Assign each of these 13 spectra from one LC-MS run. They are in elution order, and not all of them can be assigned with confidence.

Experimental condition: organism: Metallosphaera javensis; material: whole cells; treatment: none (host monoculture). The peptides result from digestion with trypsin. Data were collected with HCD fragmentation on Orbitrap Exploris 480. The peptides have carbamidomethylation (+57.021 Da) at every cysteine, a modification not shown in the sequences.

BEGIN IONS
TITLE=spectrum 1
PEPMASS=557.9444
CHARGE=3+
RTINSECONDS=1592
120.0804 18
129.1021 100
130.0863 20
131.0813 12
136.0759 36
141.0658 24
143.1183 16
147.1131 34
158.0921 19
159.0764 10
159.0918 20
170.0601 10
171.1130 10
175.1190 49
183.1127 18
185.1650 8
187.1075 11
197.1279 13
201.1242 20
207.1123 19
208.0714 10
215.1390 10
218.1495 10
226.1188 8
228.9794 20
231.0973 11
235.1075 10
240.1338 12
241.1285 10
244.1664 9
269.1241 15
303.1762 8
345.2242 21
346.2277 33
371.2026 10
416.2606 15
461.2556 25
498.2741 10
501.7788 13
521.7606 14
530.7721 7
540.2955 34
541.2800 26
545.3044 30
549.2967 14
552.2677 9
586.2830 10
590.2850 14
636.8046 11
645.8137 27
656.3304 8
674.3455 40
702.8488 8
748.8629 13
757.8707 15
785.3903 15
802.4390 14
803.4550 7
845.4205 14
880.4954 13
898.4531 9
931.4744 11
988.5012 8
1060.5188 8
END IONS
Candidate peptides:
1. GTQLTE(-18.01)EEKEELQR	low
2. GTQLTEE(-18.01)EKEELQR	very low
3. GTQLT(-18.01)EEEKEELQR	very low
Too few site-determining ions to place the modification firmly.
Neutral mass: 1670.811 Da
Peak assignments (top candidate): 175.12 = y1 | 303.18 = y2 | 416.26 = y3 | 545.30 = y4 | 674.35 = y5 | 802.44 = y6 | 931.47 = y7 | 1060.52 = y8 | 530.77 = y8²⁺ | 586.28 = y9²⁺ | 636.80 = y10²⁺ | 159.08 = b2 | 158.09 = y1-NH3 | 656.33 = y5-H2O | 521.76 = y8-H2O²⁺ | 748.86 = y12-NH3²⁺ | 141.07 = b2-H2O | 269.12 = b3-H2O | 131.08 = a2 | 552.27 = p-NH3³⁺

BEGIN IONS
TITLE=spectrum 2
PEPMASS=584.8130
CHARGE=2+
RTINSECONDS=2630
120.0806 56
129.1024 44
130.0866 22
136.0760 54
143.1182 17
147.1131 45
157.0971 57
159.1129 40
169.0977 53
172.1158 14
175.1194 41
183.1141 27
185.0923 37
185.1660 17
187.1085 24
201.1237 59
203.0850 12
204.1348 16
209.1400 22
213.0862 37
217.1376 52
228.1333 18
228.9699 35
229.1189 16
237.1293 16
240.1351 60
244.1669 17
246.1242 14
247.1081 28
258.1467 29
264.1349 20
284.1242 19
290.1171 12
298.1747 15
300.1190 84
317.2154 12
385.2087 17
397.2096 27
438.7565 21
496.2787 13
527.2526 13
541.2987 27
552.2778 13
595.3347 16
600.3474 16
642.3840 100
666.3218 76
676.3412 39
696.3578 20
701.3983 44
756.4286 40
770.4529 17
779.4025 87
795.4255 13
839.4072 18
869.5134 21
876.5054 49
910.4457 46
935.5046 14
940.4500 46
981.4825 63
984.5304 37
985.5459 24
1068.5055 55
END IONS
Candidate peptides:
1. SPDLNPGELVK	very high
Share of listed intensity explained: 28%; Bonds covered: 6 of 10; Neutral mass: 1167.611 Da; Peptide ends: one end was not made by the enzyme
Peak assignments: 147.11 = y1 | 642.38 = y6 | 756.43 = y7 | 869.51 = y8 | 984.53 = y9 | 541.30 = y10²⁺ | 185.09 = b2 | 300.12 = b3 | 527.25 = b5 | 129.10 = y1-H2O | 130.09 = y1-NH3 | 157.10 = a2 | 284.12 = int(PGE) | 397.21 = int(PGEL) | 496.28 = int(PGELV)

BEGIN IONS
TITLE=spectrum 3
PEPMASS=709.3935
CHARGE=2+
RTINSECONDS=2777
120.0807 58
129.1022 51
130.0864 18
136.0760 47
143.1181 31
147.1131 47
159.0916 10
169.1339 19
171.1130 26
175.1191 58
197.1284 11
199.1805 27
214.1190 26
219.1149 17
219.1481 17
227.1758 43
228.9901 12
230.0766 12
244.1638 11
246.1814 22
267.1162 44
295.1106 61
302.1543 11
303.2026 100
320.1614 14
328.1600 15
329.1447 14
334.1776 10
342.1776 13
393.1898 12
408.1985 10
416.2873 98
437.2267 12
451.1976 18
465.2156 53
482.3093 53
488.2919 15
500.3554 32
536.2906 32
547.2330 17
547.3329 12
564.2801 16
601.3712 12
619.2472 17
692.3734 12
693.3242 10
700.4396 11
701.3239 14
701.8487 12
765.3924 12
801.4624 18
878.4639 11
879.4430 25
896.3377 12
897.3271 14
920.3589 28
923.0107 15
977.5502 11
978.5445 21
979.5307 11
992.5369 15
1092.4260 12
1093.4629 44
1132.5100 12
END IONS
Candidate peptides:
1. VNNLNYVVNQIK	high
Share of listed intensity explained: 16%; Bonds covered: 6 of 11; Neutral mass: 1416.772 Da; Peptide ends: one end was not made by the enzyme
Peak assignments: 147.11 = y1 | 601.37 = y5 | 700.44 = y6 | 977.55 = y8 | 214.12 = b2 | 328.16 = b3 | 129.10 = y1-H2O | 130.09 = y1-NH3 | 701.32 = b6-NH3 | 136.08 = immonium Y

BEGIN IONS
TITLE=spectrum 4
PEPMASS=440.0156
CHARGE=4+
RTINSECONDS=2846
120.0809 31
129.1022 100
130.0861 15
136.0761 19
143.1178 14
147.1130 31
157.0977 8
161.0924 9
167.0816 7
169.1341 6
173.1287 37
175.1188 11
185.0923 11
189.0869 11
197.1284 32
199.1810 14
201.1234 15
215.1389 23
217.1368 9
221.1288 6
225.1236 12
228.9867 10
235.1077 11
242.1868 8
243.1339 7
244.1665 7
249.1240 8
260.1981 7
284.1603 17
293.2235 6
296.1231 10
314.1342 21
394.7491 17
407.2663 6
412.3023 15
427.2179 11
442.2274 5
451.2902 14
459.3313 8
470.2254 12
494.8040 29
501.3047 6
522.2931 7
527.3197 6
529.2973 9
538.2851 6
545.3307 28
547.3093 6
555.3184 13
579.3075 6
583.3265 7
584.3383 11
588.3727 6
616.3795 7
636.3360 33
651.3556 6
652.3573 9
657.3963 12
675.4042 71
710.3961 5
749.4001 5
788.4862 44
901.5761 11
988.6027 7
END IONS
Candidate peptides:
1. LKPSELTSLISEK(+14.02)GLK	high
Share of listed intensity explained: 50%; Bonds covered: 11 of 15; Neutral mass: 1756.033 Da
Peak assignments: 147.11 = y1 | 260.20 = y2 | 459.33 = y4 | 588.37 = y5 | 675.40 = y6 | 788.49 = y7 | 394.75 = y7²⁺ | 901.58 = y8 | 451.29 = y8²⁺ | 988.60 = y9 | 494.80 = y9²⁺ | 545.33 = y10²⁺ | 242.19 = b2 | 555.32 = b5 | 129.10 = y1-H2O | 130.09 = y1-NH3 | 657.40 = y6-H2O | 538.29 = b5-NH3 | 527.32 = a5 | 296.12 = int(PSE-H2O) | 314.13 = int(PSE) | 427.22 = int(PSEL) | 442.23 = int(KPSE)

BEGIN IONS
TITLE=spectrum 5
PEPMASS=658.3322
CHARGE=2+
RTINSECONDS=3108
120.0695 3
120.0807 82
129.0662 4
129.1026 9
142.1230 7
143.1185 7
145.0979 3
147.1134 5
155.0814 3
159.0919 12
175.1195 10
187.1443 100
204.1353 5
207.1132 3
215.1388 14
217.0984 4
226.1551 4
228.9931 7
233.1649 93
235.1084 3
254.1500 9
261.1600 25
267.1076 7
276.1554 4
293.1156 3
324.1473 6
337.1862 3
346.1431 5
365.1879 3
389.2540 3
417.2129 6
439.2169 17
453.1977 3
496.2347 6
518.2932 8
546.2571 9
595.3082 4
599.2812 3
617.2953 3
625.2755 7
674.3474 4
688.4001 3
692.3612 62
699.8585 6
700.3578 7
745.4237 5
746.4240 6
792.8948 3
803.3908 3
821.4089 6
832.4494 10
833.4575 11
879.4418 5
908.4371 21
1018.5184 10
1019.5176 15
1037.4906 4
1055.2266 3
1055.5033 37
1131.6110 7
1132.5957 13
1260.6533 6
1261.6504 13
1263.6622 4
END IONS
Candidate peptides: no confident match
Neutral mass: 1314.650 Da

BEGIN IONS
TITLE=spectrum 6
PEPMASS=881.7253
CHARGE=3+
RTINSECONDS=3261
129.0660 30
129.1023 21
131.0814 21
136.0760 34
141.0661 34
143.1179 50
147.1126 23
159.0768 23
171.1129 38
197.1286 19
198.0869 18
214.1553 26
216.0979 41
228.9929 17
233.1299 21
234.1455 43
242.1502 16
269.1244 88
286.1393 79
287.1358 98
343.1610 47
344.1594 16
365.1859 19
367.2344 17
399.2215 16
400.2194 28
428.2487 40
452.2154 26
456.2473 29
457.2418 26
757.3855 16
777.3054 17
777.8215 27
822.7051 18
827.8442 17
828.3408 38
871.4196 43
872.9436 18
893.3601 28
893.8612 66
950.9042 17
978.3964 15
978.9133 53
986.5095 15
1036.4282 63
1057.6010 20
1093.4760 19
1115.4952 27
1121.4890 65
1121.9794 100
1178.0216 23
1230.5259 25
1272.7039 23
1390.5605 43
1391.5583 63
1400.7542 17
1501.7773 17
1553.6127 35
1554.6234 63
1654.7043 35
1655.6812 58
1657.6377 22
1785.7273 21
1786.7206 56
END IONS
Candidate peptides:
1. ASQLSVDGLMTYCDEDNKYSMSK with an M+1 precursor	high
Share of listed intensity explained: 34%; Bonds covered: 8 of 22; Neutral mass: 2642.154 Da (M+1 peak)
Peak assignments: 147.11 = y1 | 234.15 = y2 | 365.19 = y3 | 452.22 = y4 | 1121.98 = y19²⁺ | 159.08 = b2 | 287.14 = b3 | 400.22 = b4 | 1785.73 = b16 | 129.10 = y1-H2O | 141.07 = b2-H2O | 269.12 = b3-H2O | 131.08 = a2 | 286.14 = int(DGL) | 428.25 = int(QLSV) | 136.08 = immonium Y | 1786.72 = b16 13C

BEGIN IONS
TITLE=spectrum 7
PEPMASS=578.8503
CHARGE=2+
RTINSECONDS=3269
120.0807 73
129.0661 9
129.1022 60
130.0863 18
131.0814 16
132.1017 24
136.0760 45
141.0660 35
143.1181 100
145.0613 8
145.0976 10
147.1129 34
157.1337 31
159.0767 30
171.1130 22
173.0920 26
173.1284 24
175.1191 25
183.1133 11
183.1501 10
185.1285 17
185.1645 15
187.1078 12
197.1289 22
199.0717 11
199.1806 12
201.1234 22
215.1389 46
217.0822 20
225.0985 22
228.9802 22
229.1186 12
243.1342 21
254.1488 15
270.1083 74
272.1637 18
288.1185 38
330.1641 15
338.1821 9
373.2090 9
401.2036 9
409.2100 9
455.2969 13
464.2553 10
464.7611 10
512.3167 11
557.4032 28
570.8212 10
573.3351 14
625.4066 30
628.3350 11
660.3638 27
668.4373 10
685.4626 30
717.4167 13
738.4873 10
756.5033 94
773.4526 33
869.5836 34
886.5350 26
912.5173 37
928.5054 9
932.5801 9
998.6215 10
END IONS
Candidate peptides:
1. ASEIAQK(+14.02)LGIL	high
Share of listed intensity explained: 33%; Bonds covered: 7 of 10; Neutral mass: 1155.686 Da
Peak assignments: 132.10 = y1 | 557.40 = y5 | 685.46 = y6 | 756.50 = y7 | 869.58 = y8 | 998.62 = y9 | 159.08 = b2 | 288.12 = b3 | 401.20 = b4 | 912.52 = b9 | 668.44 = y6-NH3 | 141.07 = b2-H2O | 270.11 = b3-H2O | 131.08 = a2 | 373.21 = a4 | 330.16 = int(SEI) | 455.30 = int(IAQK(+14.02))

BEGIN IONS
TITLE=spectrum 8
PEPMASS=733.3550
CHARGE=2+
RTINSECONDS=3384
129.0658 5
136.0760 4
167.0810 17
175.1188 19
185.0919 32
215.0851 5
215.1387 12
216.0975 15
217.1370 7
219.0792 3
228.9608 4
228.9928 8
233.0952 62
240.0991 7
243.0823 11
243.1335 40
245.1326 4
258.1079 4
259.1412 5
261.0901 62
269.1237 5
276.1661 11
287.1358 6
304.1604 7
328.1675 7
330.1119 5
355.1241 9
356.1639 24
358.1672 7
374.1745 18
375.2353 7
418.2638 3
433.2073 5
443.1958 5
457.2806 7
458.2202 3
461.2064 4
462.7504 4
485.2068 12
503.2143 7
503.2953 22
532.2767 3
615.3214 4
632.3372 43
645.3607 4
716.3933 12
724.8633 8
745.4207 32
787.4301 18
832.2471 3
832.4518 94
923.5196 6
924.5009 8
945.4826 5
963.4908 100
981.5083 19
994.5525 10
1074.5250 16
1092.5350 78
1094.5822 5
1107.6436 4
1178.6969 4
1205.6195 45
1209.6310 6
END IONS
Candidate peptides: not identified
Neutral mass: 1464.695 Da

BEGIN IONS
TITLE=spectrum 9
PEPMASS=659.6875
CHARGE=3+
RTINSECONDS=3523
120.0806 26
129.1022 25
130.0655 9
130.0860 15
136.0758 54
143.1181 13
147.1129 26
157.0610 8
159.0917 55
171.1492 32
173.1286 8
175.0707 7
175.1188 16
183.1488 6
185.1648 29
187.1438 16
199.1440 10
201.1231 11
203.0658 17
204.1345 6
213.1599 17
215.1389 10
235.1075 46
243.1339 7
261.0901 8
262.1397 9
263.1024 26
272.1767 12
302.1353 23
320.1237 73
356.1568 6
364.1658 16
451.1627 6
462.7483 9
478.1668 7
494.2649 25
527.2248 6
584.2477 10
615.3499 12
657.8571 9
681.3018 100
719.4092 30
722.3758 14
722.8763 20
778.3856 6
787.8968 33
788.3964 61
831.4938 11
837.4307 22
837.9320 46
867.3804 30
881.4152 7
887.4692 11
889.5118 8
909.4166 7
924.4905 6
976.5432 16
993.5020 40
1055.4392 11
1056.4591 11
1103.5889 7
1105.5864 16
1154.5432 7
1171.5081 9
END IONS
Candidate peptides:
1. VVWLNTSAIPWK(+14.02)EEYK	very low
2. VVWLNTSAIPWKE(+14.02)EYK	very low
3. VVWLNTSAIPWKEE(+14.02)YK	very low
Too few site-determining ions to place the modification firmly.
Neutral mass: 1976.041 Da
Peak assignments (top candidate): 147.11 = y1 | 993.50 = y7 | 199.14 = b2 | 129.10 = y1-H2O | 130.09 = y1-NH3 | 788.40 = y13-NH3²⁺ | 171.15 = a2 | 136.08 = immonium Y | 159.09 = immonium W

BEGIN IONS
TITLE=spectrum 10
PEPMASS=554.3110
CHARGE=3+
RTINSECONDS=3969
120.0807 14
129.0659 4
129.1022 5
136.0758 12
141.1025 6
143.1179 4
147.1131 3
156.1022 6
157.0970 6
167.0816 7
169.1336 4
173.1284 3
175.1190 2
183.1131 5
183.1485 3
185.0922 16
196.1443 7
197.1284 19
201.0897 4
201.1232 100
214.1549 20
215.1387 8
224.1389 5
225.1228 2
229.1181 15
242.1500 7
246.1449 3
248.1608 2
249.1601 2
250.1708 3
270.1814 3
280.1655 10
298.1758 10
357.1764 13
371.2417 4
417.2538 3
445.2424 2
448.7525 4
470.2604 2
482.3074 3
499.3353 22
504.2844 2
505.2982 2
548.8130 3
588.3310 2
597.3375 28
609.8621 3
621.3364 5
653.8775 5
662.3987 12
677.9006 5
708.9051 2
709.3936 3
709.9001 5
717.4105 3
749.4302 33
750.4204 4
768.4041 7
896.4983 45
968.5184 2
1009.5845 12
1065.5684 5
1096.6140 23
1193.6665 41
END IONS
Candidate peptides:
1. EIAEVLK(+14.02)QLDM(+15.99)LTK	very low
2. EIAEVLKQLD(+14.02)M(+15.99)LTK	very low
Too few site-determining ions to place the modification firmly.
Neutral mass: 1659.911 Da
Peak assignments (top candidate): 147.11 = y1 | 248.16 = y2 | 609.86 = y10²⁺ | 709.90 = y12²⁺ | 129.10 = y1-H2O | 677.90 = y12-CH4SO²⁺ | 225.12 = b2-H2O | 215.14 = a2

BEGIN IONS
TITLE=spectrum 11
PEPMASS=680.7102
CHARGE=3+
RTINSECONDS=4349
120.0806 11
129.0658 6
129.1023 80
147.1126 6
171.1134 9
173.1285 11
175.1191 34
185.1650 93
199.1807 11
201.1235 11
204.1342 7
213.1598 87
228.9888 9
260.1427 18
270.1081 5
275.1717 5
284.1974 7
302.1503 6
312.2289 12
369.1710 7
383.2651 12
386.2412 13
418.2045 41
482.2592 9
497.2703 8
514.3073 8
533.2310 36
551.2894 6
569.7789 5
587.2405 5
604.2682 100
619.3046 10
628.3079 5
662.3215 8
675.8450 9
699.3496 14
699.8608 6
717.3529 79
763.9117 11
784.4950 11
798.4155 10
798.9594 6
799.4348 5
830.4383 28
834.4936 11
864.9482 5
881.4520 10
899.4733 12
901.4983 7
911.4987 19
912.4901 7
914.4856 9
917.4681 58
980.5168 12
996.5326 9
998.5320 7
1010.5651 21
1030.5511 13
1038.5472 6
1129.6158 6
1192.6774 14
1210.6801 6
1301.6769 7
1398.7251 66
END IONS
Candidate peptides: no confident match
Neutral mass: 2039.109 Da

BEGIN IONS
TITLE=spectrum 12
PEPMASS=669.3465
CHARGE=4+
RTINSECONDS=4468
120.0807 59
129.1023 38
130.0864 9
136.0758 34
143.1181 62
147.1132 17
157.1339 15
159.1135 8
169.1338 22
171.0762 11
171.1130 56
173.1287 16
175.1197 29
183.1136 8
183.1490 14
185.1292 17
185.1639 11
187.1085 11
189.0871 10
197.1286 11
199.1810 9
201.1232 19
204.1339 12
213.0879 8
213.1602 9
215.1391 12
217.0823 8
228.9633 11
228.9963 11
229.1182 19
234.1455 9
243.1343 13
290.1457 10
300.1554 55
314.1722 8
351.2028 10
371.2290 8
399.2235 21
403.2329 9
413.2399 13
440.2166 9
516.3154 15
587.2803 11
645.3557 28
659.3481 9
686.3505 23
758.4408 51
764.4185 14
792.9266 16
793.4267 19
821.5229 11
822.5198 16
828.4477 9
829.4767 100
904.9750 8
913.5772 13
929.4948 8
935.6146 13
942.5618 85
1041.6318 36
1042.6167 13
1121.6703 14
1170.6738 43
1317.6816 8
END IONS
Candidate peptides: not identified
Neutral mass: 2673.357 Da

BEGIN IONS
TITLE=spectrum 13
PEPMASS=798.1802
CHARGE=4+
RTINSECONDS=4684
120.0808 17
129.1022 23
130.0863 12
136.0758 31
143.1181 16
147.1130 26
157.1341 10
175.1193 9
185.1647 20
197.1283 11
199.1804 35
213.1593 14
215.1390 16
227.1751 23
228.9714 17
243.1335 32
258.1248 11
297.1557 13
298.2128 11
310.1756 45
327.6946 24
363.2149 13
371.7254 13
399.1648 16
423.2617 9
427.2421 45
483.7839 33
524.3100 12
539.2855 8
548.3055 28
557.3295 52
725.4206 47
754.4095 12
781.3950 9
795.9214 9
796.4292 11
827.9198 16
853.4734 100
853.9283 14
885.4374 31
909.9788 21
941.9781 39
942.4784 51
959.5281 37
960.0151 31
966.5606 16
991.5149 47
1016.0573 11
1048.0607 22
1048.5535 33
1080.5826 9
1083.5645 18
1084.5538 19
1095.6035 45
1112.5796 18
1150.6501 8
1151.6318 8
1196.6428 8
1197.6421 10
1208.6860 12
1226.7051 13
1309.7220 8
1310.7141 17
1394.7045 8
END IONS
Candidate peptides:
1. TAK(+14.02)IEPAQLEIVLDM(+15.99)LEDELRDITIYK	moderate
2. TAKIE(+14.02)PAQLEIVLDM(+15.99)LEDELRDITIYK	very low
Too few site-determining ions to place the modification firmly.
Neutral mass: 3188.692 Da
Peak assignments (top candidate): 147.11 = y1 | 310.18 = y2 | 423.26 = y3 | 524.31 = y4 | 1150.65 = y9 | 1394.70 = y11 | 754.41 = y12²⁺ | 827.92 = y13²⁺ | 885.44 = y14²⁺ | 941.98 = y15²⁺ | 991.51 = y16²⁺ | 1048.06 = y17²⁺ | 1112.58 = y18²⁺ | 557.33 = b5 | 327.69 = b6²⁺ | 725.42 = b7 | 363.21 = b7²⁺ | 853.47 = b8 | 427.24 = b8²⁺ | 966.56 = b9 | 483.78 = b9²⁺ | 1095.60 = b10 | 548.31 = b10²⁺ | 1208.69 = b11 | 129.10 = y1-H2O | 130.09 = y1-NH3 | 795.92 = y13-CH4SO²⁺ | 909.98 = y15-CH4SO²⁺ | 1016.06 = y17-CH4SO²⁺ | 1080.58 = y18-CH4SO²⁺ | 185.16 = int(IV-CO) | 197.13 = int(IT-H2O) | 213.16 = int(IV) | 215.14 = int(IT) | 243.13 = int(IE) | 297.16 = int(PAQ) | 539.29 = int(PAQLE) | 136.08 = immonium Y | 796.43 = y13-CH4SO²⁺ 13C | 942.48 = y15²⁺ 13C | 1048.55 = y17²⁺ 13C